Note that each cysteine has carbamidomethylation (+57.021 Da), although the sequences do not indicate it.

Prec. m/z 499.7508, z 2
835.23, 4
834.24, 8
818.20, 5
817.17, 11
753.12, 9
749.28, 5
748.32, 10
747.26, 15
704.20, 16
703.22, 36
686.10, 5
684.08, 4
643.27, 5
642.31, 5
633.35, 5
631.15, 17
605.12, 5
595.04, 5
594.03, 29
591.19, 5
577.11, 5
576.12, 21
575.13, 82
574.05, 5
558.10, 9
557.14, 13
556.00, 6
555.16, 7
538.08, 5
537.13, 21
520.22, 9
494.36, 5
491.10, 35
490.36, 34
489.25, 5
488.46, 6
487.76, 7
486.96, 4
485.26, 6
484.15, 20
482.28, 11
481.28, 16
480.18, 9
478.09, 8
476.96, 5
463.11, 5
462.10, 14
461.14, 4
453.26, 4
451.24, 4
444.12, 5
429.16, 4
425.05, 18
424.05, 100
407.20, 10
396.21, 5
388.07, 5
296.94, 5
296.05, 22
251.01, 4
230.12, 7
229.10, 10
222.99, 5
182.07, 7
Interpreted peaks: 182.07 is y1, 296.05 is y3, 424.05 is y4, 425.05 is y4 M+1, 444.12 is b4-H2O, 462.10 is b4, 463.11 is b4 M+1, 491.10 is prec-H2O²⁺, 537.13 is y5, 538.08 is y5 M+1, 557.14 is b5-H2O, 575.13 is b5, 576.12 is b5 M+1, 703.22 is b6, 704.20 is b6 M+1, 817.17 is b8, 818.20 is b8 M+1
Peptide: LNSFIQGGY
Estimated probability: 0.99
Molecular formula: C46H67N11O14
Explained intensity: 52%
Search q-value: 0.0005
Protein match: CBS domain-containing protein (KP509_04G044300, A0A8T2UWG9)
Organism: Ceratopteris richardii
Order not shown by the fragments: L1-F4

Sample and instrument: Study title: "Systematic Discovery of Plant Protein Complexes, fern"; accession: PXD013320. Sample source (organism): Ceratopteris richardii. Sample conditions: run type: fraction series; material: frond extract; extract: native extract, size exclusion chromatography. Protease used: trypsin. The peptides were measured on Orbitrap Fusion. Fragments were measured at unit resolution, so match them within 0.5 m/z.